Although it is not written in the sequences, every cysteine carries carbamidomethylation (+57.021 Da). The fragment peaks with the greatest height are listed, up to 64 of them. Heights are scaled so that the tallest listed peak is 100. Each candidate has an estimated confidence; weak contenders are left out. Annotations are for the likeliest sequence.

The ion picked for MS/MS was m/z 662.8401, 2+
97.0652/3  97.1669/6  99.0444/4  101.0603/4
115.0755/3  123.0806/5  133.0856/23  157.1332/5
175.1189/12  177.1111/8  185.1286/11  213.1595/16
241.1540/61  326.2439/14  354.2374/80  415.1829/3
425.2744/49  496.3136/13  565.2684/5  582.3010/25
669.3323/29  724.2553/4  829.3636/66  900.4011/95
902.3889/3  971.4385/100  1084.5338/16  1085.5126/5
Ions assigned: 175.1189 is y1 +R | 582.3010 is y4 +PYF | 669.3323 is y5 +S | 829.3636 is y6 +C | 415.1829 is y6^2 | 900.4011 is y7 +A | 971.4385 is y8 +A | 241.1540 is b2 +[Formyl]-LV | 354.2374 is b3 +L | 425.2744 is b4 +A | 496.3136 is b5 +A | 213.1595 is a2 | 326.2439 is a3 | 157.1332 is internal-LA-CO | 185.1286 is internal-LA
Suggested sequence: [Formyl]-LVLAACSPYFR
Assignment confidence: fairly confident, 90%
Modifications: formylation on the N-terminus
Chemical formula: C61H93N15O16S
Bond coverage: 7 of 10
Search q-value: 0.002
Protein's organism: Mus musculus

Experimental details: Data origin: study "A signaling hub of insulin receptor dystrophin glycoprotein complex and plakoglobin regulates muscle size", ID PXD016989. The sample was sourced from Mus musculus. Sample details: extract: anion exchange (Resource Q) protein complex fraction, SDS-PAGE lane in-gel digest. Digested with trypsin. Instrument: Q Exactive; fragmentation: HCD.